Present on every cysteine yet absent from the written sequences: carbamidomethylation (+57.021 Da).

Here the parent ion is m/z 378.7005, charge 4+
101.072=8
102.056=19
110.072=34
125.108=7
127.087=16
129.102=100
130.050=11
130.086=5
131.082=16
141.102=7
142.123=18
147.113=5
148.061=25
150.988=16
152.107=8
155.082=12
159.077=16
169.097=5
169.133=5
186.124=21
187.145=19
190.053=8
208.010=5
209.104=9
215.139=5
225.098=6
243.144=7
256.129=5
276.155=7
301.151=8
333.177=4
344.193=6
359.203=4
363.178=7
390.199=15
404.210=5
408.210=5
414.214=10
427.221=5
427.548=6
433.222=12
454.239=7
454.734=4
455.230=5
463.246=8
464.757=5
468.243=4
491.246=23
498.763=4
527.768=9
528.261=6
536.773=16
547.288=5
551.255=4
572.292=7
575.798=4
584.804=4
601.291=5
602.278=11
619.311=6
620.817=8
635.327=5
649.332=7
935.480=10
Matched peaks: y1 +E = 148.06, y2 +K = 276.16, y3 +G = 333.18, y4 +G = 390.20, y5 +T = 491.25, y6 +Q = 619.31, y9 +STK = 935.48, y9++ = 468.24, y10++ +H = 536.77, y11++ +A = 572.29, y12++ +P = 620.82, y12+++ = 414.21, y13++ +G = 649.33, y13+++ = 433.22, b2 +LT = 215.14, y1-H2O = 130.05, y6-H2O = 601.29, y6-NH3 = 602.28, y6-H2O++ = 301.15, y10-H2O++ = 527.77, y10-NH3++ = 528.26, a2 = 187.15, int. GGK = 243.14, int. TGP = 256.13, int. TGGK = 344.19, int. GPAH = 363.18, int. HSTK = 454.24, imm(Q) = 101.07, imm(E) = 102.06, imm(H) = 110.07
Putative IDs: {"LTGPAHSTKQTGGKE": "firm"}
Elemental formula: C63H106N20O23 | Calculated monoisotopic mass: 1510.7740 Da | Precursor error: -0.7 ppm | Share of listed intensity explained: 47% | Bonds covered: 11 of 14 | Source protein: Protein TNT (C16orf82, Q7Z2V1) | Taxon: Homo sapiens | Measured neutral mass: 1510.773 Da | Stretches of unproven order: L1-T2, S7-K9

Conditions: Organism: Homo sapiens. Sample conditions: material: ejaculated spermatozoa. Tandem mass spectra were obtained by HCD.